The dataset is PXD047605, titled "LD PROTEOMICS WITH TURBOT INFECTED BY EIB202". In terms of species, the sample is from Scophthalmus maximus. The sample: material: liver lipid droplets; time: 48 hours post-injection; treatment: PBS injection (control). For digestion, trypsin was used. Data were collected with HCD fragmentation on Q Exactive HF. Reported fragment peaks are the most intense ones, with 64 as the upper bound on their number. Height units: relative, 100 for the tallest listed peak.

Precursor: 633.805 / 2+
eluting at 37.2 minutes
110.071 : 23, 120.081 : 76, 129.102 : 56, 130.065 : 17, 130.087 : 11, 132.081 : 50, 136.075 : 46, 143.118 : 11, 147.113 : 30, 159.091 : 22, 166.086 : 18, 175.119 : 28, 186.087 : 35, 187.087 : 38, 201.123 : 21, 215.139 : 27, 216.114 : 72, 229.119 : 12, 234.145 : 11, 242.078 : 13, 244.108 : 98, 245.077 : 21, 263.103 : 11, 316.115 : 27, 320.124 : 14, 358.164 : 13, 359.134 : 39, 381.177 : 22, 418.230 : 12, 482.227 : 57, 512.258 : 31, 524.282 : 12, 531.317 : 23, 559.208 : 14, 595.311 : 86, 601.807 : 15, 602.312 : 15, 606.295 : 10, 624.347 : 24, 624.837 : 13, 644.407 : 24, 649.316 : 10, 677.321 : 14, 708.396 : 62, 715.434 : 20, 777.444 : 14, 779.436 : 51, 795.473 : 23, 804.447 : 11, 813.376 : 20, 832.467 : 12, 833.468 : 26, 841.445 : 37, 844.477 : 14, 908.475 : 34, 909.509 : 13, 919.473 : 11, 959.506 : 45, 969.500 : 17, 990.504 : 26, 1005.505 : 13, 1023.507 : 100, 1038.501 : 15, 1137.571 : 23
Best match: GWDEAILTM[+15.9949]SK, confident
Formula: C55H87N13O19S; Bond coverage: 9 of 10; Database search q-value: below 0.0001; Residues whose order the peaks leave open: G1-W2
Fragment matches:
y_1-H2O: 129.102
y_1-NH3: 130.087
y_1: 147.113
immonium W: 159.091
internal-LT: 215.139
a_2: 216.114
y_2: 234.145
b_2: 244.108
internal-DE: 245.077
internal-DEA: 316.115
b_3: 359.134
y_3: 381.177
y_4-CH4SO: 418.230
y_4: 482.227
y_9^2: 512.258
y_5-CH4SO: 531.317
b_5: 559.208
y_5: 595.311
parent-CH4SO^2: 601.807
parent-CH4SO^2 M+1: 602.312
y_6: 708.396
y_7-CH4SO: 715.434
y_7: 779.436
y_8-CH4SO: 844.477
y_8: 908.475
y_9-CH4SO: 959.506
y_9-H2O: 1005.505
y_9: 1023.507